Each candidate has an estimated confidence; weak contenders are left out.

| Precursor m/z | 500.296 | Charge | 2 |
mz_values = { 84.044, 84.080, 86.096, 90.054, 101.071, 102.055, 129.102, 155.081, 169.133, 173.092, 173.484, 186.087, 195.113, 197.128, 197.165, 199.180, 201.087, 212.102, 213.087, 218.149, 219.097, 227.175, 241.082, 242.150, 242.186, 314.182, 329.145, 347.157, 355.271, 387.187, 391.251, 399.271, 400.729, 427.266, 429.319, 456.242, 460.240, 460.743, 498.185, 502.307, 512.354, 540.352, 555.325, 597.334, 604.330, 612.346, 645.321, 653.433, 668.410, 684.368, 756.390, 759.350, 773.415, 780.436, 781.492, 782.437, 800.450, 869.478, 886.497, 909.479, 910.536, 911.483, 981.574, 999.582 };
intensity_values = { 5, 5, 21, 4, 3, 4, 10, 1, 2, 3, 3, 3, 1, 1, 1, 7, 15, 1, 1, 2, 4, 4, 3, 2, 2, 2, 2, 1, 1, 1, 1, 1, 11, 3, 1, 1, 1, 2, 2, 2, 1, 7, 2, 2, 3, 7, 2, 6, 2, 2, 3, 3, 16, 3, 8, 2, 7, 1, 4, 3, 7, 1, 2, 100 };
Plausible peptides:
1. ILKGQIQEA: firm, 99%
Share of listed intensity explained: 71%
Backbone bonds with an ion: 7 of 8
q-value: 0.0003
From protein: Glucose-induced degradation protein 8 homolog (GID8, Q9NWU2)
Protein positions: 74-82
Peak labels:
84.04,imm E-H2O
84.08,imm K-NH3
86.10,imm L/I
90.05,y1
101.07,imm Q
102.06,imm E
199.18,a2
201.09,y2-H2O
219.10,y2
227.18,b2
314.18,int(KGQ)
329.15,y3-H2O
347.16,y3
355.27,b3
391.25,b7^2+
427.27,int(LKGQ)
460.24,y4
512.35,a5
540.35,b5
645.32,y6
653.43,b6
756.39,y7-NH3
773.42,y7
781.49,b7
869.48,y8-NH3
886.50,y8
910.54,b8
999.58,p

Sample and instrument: The sample is from Homo sapiens. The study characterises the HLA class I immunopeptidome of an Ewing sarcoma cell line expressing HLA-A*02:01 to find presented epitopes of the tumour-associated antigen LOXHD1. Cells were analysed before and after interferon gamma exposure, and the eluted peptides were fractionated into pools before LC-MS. Conditions of this sample: run type: fraction series; strain: SK-N-MC expressing HLA-A*02:01; material: cells; health: Ewing sarcoma; treatment: untreated; extract: HLA class I peptides (bb7.2 immunoprecipitation); fraction: 1. Protease digestion: not performed. Run on Orbitrap Fusion.